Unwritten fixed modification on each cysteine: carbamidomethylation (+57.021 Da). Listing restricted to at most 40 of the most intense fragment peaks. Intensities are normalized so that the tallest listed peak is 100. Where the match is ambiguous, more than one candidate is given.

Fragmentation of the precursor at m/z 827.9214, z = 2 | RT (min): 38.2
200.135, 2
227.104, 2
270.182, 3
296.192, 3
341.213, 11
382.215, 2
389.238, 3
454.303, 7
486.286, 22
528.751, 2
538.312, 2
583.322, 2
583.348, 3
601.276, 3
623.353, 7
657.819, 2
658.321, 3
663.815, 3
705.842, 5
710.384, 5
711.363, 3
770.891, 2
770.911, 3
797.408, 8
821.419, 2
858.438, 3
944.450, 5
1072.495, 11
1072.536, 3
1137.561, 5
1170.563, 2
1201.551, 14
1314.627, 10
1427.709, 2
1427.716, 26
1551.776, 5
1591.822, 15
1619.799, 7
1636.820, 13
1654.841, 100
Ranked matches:
- NLLLEQM(+15.99)SSHPEIK: 99%
Elemental formula: C71H119N19O24S; Calculated monoisotopic mass: 1653.8396 Da; Mass error: -6.9 ppm; Bonds covered: 11 of 13; Source protein: NADH dehydrogenase [ubiquinone] 1 alpha subcomplex assembly factor 4 (NDUFAF4, A4FUH5); Observed mass: 1653.828 Da; Stretches of unproven order: E12-K14
Fragment matches:
227.10 PE internal
341.21 b3
389.24 y3
454.30 b4
486.29 y4
583.35 b5
601.28 y10++
623.35 y5
657.82 y11++
658.32 y11++ M+1
705.84 y12-NH3++
710.38 y6
770.91 y13++
797.41 y7
858.44 b7
944.45 y8
1072.50 y9
1201.55 y10
1314.63 y11
1427.72 y12
1654.84 precursor

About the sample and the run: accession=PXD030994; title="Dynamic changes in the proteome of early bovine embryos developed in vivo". Origin (species): Bos taurus. The study follows proteome changes across preimplantation development of bovine embryos produced in vivo in superovulated, inseminated donor cows. Pools of embryos at successive stages (8-12 cell, morula, compact morula, blastocyst in these runs) were compared by label-free spectral counting, with pairwise comparisons between consecutive stages. Conditions of this sample: strain: Holstein (donor dams); material: pooled embryos; setting: developed in vivo; time: 8-12 cell stage. The digesting enzyme was trypsin. The experiment used timsTOF Pro as its mass spectrometer.